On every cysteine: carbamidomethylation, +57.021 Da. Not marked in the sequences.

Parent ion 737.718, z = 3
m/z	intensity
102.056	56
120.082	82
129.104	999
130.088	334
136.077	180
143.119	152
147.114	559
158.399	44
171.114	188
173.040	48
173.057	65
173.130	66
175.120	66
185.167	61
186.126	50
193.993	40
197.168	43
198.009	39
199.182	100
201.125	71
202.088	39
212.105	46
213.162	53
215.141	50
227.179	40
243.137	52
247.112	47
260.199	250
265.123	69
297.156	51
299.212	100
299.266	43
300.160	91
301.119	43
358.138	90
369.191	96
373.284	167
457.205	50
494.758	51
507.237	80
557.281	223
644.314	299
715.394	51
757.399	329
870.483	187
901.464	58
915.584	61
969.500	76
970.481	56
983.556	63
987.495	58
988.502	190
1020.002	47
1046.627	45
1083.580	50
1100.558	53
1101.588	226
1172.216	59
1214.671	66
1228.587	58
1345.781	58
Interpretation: not identified
Measured neutral mass: 2210.132 Da

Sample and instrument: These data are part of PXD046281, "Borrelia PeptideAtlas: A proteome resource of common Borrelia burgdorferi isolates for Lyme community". The sample analysed here came from Borreliella burgdorferi.